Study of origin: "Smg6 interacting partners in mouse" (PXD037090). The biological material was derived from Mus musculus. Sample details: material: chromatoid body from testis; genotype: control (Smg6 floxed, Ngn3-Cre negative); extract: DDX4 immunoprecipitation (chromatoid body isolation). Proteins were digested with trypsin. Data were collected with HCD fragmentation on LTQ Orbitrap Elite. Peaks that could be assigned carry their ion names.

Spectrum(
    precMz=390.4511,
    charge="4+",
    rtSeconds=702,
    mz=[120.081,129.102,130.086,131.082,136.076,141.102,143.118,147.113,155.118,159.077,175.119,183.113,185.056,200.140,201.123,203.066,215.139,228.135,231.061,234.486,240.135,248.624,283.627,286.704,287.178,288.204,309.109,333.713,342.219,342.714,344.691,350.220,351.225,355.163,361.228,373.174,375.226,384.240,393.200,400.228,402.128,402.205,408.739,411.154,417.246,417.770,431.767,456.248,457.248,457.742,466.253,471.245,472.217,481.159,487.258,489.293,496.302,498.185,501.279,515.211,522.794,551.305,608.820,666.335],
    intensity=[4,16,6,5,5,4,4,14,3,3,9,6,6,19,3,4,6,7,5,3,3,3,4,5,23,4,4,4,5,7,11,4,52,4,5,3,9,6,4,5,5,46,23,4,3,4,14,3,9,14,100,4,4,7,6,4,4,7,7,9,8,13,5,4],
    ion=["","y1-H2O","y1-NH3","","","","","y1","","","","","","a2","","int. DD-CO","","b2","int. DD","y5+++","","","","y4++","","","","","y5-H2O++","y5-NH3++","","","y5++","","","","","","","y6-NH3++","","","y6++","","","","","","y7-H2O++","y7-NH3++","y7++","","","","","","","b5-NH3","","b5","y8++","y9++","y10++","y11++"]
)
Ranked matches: {"NLDDGIDDERLRK": 0.99}
Chemical formula: C63H107N21O25
Theoretical neutral mass: 1557.7747 Da
Precursor mass error: +0.4 ppm
Cleavages seen: 9 of 12
Order not shown by the fragments: N1-L2, R10-R12